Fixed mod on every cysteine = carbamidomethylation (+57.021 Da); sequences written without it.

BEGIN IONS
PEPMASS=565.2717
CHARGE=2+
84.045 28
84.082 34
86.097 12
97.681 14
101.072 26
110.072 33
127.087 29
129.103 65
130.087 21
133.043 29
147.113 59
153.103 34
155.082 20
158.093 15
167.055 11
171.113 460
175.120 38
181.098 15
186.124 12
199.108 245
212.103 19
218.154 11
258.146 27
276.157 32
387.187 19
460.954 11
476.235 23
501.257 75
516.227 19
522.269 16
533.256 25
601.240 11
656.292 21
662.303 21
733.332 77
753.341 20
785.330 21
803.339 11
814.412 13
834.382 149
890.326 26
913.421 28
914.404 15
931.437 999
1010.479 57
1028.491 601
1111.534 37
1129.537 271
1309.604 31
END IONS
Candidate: TPPTAEQEEK
Estimated probability: 0.99
Chemical formula: C47H76N12O20 | Precursor error: -0.9 ppm | Explained intensity: 85% | Cleavages seen: 8 of 9 | Neutral mass: 1128.529 Da | Order taken from the database: Q7-E8
Peaks accounted for: 84.05 imm E-H2O; 84.08 imm K-NH3; 101.07 imm Q; 129.10 y1-H2O; 130.09 y1-NH3; 147.11 y1; 171.11 a2; 181.10 b2-H2O; 199.11 b2; 258.15 y2-H2O; 276.16 y2; 387.19 y3-H2O; 516.23 y4-NH3; 533.26 y4; 656.29 PTAEQE internal; 662.30 y5; 733.33 y6; 834.38 y7; 913.42 y8-H2O; 914.40 y8-NH3; 931.44 y8; 1010.48 y9-H2O; 1028.49 y9; 1129.54 p

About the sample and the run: Material from Enterobacter cloacae was analysed. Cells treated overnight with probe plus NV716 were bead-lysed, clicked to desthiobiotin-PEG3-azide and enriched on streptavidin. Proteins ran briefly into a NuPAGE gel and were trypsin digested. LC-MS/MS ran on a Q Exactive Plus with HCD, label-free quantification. Conditions of this sample: strain: ATCC 23355; material: cell lysate; extract: streptavidin enrichment of click-labelled proteins. Proteins were cut into peptides with trypsin. Instrument: Q Exactive Plus. Multiply charged fragments may be listed at their singly charged m/z, since the data were charge-deconvoluted.